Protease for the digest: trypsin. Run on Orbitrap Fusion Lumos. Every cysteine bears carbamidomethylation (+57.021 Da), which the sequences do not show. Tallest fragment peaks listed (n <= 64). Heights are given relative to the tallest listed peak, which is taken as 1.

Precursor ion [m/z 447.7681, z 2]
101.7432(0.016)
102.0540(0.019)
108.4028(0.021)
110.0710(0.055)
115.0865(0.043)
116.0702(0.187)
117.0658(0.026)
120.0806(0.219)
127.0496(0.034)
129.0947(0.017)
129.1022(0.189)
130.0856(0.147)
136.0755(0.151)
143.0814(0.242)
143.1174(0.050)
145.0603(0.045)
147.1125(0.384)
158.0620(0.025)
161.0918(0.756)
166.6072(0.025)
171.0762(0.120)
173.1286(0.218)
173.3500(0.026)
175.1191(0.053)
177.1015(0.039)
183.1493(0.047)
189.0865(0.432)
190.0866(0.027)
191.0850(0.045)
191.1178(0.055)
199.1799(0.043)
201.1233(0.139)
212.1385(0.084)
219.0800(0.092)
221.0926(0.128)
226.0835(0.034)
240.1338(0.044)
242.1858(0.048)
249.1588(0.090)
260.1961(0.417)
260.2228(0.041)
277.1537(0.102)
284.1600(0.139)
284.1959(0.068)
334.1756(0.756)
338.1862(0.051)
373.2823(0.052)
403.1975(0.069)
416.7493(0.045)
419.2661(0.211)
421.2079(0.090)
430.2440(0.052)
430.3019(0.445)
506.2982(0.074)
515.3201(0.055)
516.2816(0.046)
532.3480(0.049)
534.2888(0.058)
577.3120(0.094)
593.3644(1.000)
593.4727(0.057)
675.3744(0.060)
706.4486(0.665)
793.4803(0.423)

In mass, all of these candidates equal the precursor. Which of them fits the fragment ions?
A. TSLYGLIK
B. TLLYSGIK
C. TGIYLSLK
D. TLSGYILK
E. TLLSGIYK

Option A.

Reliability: 0.99
Peak annotations: y(1)-H2O 129.1022, y(1)-NH3 130.0856, immonium Y 136.0755, y(1) 147.1125, a(2) 161.0918, b(2)-H2O 171.0762, internal SL-CO 173.1286, b(2) 189.0865, internal SL 201.1233, internal YG 221.0926, y(2)-H2O 242.1858, internal LY-CO 249.1588, y(2) 260.1961, internal LY 277.1537, b(3)-H2O 284.1600, internal GLI 284.1959, internal LYG 334.1756, y(3) 373.2823, internal SLYG 421.2079, y(4) 430.3019, y(5) 593.3644, y(6) 706.4486, y(7) 793.4803